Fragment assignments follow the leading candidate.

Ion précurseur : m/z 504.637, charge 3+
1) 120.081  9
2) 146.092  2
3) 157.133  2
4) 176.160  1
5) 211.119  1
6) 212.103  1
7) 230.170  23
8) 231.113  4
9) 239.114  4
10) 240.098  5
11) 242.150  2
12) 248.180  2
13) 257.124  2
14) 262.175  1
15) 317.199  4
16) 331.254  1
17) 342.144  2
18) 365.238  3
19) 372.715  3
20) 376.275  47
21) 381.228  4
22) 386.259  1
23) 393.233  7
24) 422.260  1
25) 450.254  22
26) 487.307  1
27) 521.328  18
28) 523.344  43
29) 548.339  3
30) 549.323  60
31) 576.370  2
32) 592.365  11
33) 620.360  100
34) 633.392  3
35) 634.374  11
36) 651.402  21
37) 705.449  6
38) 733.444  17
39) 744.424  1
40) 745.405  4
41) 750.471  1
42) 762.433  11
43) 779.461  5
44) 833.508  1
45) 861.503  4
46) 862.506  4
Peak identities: F immonium at 120.081, tag ion at 230.170, int. IQ at 242.150, int. QQ at 257.124, y2^2 at 262.175, a1 at 365.238, y1 at 376.275, b1 at 393.233, a2 at 422.260, b2 at 450.254, a3 at 521.328, y2 at 523.344, b3 at 549.323, a4 at 592.365, b4 at 620.360, y3-H2O at 633.392, y3-NH3 at 634.374, y3 at 651.402, a5 at 705.449, b5 at 733.444, y4-NH3 at 762.433, y4 at 779.461, a6 at 833.508, b6 at 861.503
Peptide: (tmt)-YGVAIQQFK(tmt)
Match probability: 99%
PTMs: a TMT 6/10/11-plex tag on the N-terminus and a TMT 6/10/11-plex tag on K9
Protein match: Succinate--CoA ligase [GDP-forming] subunit beta, mitochondrial (ScsbetaG, Q9V470)
Precursor neutral mass: 1510.889 Da
Order taken from the database: none

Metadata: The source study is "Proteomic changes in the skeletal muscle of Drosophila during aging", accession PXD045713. The biological material was derived from Drosophila melanogaster. Sample conditions: run type: fraction series; strain: w1118; material: thorax (skeletal muscle), male; mixed conditions: age 1 week and 8 weeks; fraction: 8. Protein cleavage by trypsin. Instrument used: Orbitrap Fusion. Fragmentation used: HCD.